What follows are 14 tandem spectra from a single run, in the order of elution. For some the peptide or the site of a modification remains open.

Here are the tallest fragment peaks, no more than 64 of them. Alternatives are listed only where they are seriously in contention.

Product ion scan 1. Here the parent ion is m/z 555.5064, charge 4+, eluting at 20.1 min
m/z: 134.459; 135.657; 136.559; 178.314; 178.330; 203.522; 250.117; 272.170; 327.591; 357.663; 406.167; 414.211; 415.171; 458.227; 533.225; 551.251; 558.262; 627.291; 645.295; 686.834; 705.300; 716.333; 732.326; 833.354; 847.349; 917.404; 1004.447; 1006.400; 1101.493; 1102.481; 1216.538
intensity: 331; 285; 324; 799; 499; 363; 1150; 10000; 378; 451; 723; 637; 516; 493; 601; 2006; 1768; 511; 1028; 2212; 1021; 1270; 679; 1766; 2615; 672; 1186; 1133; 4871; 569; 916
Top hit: RGEASGSSDPSSNPSRPYDPR - probable
Identified fragments: 272.170 is y2, 686.834 is y12++, 458.227 is y12+++, 414.211 is b4, 558.262 is b6, 645.295 is b7, 732.326 is b8, 847.349 is b9, 627.291 is b7-H2O, 357.663 is b8-H2O++, 415.171 is b9-H2O++, 551.251 is precursor-NH3++++, 716.333 is internal-PSRPYD

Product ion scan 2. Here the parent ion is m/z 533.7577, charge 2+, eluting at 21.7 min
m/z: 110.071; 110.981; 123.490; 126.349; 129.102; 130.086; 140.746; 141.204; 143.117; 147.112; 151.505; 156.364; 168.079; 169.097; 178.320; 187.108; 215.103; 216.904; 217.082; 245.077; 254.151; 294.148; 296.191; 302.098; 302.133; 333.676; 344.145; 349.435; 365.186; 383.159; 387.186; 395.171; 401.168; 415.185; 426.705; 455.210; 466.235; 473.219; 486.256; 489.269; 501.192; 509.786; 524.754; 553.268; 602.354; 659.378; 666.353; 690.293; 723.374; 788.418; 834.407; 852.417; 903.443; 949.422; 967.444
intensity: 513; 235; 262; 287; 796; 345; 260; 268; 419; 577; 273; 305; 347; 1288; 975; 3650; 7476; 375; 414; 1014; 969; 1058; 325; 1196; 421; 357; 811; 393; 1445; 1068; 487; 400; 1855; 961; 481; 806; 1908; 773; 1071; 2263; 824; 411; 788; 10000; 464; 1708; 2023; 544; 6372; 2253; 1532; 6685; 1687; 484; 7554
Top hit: VDEGISTAM[+15.9949]K - confident
Identified fragments: 147.112 is y1, 294.148 is y2, 365.186 is y3, 466.235 is y4, 553.268 is y5, 666.353 is y6, 333.676 is y6++, 723.374 is y7, 852.417 is y8, 426.705 is y8++, 967.444 is y9, 215.103 is b2, 344.145 is b3, 401.168 is b4, 129.102 is y1-H2O, 130.086 is y1-NH3, 489.269 is y5-CH4SO, 602.354 is y6-CH4SO, 659.378 is y7-CH4SO, 788.418 is y8-CH4SO, 834.407 is y8-H2O, 903.443 is y9-CH4SO, 949.422 is y9-H2O, 383.159 is b4-H2O, 187.108 is a2, 524.754 is precursor-H2O++, 217.082 is internal-DE-CO, 245.077 is internal-DE, 302.098 is internal-DEG, 387.186 is internal-EGIS, 415.185 is internal-DEGI

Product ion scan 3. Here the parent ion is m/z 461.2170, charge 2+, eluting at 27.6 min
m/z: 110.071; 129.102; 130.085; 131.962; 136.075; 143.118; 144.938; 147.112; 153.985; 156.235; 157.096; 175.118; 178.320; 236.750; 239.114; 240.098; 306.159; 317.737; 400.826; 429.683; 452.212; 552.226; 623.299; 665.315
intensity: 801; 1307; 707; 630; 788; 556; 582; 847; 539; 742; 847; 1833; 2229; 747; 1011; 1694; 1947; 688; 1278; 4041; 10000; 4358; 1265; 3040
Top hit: unknown

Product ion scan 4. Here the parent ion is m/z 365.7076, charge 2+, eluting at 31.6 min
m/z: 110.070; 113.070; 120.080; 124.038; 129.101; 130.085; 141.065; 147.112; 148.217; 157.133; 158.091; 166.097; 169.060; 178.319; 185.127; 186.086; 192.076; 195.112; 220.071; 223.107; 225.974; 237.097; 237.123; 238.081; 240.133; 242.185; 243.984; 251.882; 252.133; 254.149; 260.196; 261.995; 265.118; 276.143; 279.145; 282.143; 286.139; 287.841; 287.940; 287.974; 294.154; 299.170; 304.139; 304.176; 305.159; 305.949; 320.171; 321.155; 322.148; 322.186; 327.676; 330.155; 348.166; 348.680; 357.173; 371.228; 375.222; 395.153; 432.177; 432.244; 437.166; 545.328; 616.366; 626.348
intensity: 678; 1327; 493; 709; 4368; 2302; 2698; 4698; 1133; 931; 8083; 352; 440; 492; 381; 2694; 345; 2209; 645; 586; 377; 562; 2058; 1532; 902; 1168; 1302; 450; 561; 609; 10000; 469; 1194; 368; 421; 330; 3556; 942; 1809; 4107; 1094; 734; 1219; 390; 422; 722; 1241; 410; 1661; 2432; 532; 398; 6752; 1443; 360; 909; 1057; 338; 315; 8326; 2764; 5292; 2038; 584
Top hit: NALGDLK - probable
Identified fragments: 147.112 is y1, 260.196 is y2, 375.222 is y3, 432.244 is y4, 545.328 is y5, 616.366 is y6, 186.086 is b2, 299.170 is b3, 129.101 is y1-H2O, 130.085 is y1-NH3, 242.185 is y2-H2O, 169.060 is b2-NH3, 282.143 is b3-NH3, 158.091 is a2, 157.133 is internal-AL-CO, 185.127 is internal-AL, 286.139 is internal-LGD, 357.173 is internal-ALGD

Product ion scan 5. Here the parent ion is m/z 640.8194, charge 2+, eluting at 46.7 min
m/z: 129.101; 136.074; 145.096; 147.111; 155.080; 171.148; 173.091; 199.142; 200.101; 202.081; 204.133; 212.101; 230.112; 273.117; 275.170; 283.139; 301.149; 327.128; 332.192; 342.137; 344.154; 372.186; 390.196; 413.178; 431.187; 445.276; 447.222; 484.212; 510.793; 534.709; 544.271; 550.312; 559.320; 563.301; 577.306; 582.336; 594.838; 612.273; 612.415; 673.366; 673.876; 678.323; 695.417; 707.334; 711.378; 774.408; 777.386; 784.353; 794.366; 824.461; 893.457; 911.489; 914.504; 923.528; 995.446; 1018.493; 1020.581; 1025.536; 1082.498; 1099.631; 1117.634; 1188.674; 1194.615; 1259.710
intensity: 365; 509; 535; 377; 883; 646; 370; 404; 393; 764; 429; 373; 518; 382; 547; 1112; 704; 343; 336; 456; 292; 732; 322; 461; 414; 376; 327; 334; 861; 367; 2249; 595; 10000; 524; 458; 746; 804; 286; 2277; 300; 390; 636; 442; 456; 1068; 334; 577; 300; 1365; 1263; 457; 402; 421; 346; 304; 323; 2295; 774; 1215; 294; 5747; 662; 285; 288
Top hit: VVSSMVDGIM[+15.9949]AR - probable
Identified fragments: 563.301 is y5, 678.323 is y6, 777.386 is y7, 995.446 is y9, 1082.498 is y10, 199.142 is b2, 1018.493 is y10-CH4SO, 171.148 is a2

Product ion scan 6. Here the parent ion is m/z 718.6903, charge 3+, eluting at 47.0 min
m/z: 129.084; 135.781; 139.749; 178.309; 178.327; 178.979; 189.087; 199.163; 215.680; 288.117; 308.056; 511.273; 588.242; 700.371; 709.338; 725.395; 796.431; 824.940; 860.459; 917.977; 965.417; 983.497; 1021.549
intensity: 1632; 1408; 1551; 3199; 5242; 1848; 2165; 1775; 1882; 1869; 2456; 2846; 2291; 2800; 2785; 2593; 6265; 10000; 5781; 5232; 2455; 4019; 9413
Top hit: TSMDAGPSSLSVPQAPNPNRK - probable
Identified fragments: 725.395 is y6, 796.431 is y7, 1021.549 is y9, 511.273 is y9++, 824.940 is y16++, 860.459 is y17++, 917.977 is y18++, 983.497 is y19++, 189.087 is b2

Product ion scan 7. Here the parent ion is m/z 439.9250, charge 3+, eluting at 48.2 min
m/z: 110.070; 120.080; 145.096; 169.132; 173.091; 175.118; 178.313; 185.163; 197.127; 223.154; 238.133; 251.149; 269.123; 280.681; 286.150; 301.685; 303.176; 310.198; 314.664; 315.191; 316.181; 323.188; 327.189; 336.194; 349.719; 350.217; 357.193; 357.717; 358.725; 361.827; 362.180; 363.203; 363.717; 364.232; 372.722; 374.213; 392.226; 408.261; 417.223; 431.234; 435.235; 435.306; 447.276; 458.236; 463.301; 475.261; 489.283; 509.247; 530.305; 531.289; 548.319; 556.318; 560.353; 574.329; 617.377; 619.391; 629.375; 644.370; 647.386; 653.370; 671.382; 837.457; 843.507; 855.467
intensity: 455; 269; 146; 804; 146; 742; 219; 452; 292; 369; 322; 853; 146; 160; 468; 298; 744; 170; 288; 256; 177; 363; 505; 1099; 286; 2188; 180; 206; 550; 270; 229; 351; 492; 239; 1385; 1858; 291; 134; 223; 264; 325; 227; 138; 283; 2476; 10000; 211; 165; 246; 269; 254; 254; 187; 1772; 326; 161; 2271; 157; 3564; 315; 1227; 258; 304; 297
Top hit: no peptide assigned

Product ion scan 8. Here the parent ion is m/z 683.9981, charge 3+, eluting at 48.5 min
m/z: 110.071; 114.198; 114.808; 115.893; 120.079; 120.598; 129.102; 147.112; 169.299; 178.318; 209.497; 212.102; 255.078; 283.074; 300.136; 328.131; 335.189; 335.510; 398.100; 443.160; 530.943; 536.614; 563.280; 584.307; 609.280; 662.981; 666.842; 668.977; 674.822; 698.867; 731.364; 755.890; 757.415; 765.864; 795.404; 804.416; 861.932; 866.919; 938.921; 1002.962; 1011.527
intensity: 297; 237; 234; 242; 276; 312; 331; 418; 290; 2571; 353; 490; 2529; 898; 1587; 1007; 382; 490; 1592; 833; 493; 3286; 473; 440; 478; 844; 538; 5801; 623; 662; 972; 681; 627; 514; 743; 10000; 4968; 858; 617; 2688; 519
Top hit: C[+125.0477]VDPNTQRPHTVGMIEK - probable
Identified fragments: 147.112 is y1, 1011.527 is y9, 698.867 is y12++, 755.890 is y13++, 804.416 is y14++, 536.614 is y14+++, 861.932 is y15++, 328.131 is b2, 443.160 is b3, 765.864 is b13++, 129.102 is y1-H2O, 795.404 is y14-H2O++, 300.136 is a2, 212.102 is internal-PN, 110.071 is imm. H

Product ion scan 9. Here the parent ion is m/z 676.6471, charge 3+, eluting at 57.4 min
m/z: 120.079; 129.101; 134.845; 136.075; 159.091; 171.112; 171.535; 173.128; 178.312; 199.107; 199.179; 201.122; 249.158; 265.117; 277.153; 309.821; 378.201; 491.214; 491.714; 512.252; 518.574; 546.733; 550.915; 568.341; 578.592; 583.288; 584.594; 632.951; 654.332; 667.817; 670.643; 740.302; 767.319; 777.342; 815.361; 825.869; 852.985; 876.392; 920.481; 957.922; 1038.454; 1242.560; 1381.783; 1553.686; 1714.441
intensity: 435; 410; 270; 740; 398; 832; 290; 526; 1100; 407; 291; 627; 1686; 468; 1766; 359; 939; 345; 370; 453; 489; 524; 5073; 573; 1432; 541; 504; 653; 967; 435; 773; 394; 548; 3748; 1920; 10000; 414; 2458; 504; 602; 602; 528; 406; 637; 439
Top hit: IYTPPVDTDDEQAAEHAR - probable
Identified fragments: 512.252 is y4, 583.288 is y5, 654.332 is y6, 1553.686 is y14, 777.342 is y14++, 825.869 is y15++, 550.915 is y15+++, 876.392 is y16++, 584.594 is y16+++, 957.922 is y17++, 277.153 is b2, 378.201 is b3, 249.158 is a2, 670.643 is precursor-H2O+++, 171.112 is internal-TP-CO, 199.107 is internal-TP, 265.117 is internal-YT, 136.075 is imm. Y

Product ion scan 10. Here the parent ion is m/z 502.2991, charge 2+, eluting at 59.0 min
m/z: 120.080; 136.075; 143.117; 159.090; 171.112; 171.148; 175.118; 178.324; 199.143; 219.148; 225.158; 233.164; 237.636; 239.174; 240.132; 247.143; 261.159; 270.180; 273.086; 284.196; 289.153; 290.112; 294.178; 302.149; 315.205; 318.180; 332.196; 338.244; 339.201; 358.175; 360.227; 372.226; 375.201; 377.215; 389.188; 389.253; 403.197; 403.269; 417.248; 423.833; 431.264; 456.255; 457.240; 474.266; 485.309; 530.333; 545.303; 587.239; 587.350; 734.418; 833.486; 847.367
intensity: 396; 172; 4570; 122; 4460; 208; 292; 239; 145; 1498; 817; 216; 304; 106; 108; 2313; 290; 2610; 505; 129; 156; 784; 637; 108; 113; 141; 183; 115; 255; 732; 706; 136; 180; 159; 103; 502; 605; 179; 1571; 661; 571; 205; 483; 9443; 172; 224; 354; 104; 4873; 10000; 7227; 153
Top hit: AVVFLPTTR - confident
Identified fragments: 175.118 is y1, 377.215 is y3, 474.266 is y4, 237.636 is y4++, 587.350 is y5, 294.178 is y5++, 734.418 is y6, 833.486 is y7, 171.112 is b2, 270.180 is b3, 417.248 is b4, 530.333 is b5, 456.255 is y4-H2O, 457.240 is y4-NH3, 143.117 is a2, 389.253 is a4, 171.148 is internal-VV-CO, 199.143 is internal-VV, 219.148 is internal-VF-CO, 233.164 is internal-FL-CO, 247.143 is internal-VF, 261.159 is internal-FL, 360.227 is internal-VFL, 120.080 is imm. F

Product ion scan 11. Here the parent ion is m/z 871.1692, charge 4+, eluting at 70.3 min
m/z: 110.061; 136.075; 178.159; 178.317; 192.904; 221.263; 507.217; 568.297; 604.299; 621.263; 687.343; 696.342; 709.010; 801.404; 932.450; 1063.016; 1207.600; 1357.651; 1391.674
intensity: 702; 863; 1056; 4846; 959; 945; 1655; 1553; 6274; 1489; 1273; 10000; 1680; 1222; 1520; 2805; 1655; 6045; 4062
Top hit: APNSQYRPQDSLPFFDNIPSPNASAQAAHGAGR - possible
Identified fragments: 568.297 is y6, 1207.600 is y13, 604.299 is y13++, 1391.674 is y15, 696.342 is y15++, 1063.016 is y21++, 709.010 is y21+++, 1357.651 is b12, 801.404 is b14++, 932.450 is b16++, 687.343 is y15-H2O++, 621.263 is internal-PFFDN, 136.075 is imm. Y

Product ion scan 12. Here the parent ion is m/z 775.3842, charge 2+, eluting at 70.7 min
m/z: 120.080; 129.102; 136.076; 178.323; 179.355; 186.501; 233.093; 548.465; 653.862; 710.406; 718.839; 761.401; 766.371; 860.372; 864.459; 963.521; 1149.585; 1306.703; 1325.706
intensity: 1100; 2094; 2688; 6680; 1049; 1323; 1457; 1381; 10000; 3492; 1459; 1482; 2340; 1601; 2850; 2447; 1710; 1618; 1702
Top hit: EAEAWVAESGFVVR - possible
Identified fragments: 864.459 is y8, 963.521 is y9, 1149.585 is y10, 766.371 is precursor-H2O++, 120.080 is imm. F

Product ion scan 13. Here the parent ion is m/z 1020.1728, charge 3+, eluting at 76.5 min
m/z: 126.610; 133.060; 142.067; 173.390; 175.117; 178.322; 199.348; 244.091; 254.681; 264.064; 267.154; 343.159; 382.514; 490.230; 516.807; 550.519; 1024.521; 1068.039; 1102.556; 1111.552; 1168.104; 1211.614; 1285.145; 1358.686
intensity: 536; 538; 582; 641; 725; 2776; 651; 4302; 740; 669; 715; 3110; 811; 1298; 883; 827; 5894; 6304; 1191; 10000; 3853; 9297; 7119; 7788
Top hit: DQVFFSLSSPSTSAAARPALTTSPSFTER - probable
Identified fragments: 175.117 is y1, 1024.521 is y20++, 1111.552 is y22++, 1168.104 is y23++, 1211.614 is y24++, 1285.145 is y25++, 1358.686 is y26++, 244.091 is b2, 343.159 is b3, 490.230 is b4, 1068.039 is b21++, 1102.556 is y22-H2O++

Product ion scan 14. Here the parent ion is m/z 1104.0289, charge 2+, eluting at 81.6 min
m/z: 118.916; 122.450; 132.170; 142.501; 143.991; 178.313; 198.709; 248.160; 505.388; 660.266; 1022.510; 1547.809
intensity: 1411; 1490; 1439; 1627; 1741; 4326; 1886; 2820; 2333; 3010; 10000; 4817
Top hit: [+42.0106]-AAMQDTPIDSIPQAYDTVTK - possible
Identified fragments: 248.160 is y2, 1022.510 is y9, 1547.809 is y14, 660.266 is b6

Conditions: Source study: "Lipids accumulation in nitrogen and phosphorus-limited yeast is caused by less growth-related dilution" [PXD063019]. Species listed for the study: Yarrowia lipolytica and Rhodotorula toruloides. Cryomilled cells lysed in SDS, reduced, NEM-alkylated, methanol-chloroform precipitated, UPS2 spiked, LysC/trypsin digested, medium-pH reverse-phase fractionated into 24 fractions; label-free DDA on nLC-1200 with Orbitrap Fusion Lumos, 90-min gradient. The sample: strain: IFO0880; material: cells; method: label-free data-dependent acquisition, Orbitrap Fusion Lumos. Digestion protease: trypsin. The fragments were produced by HCD.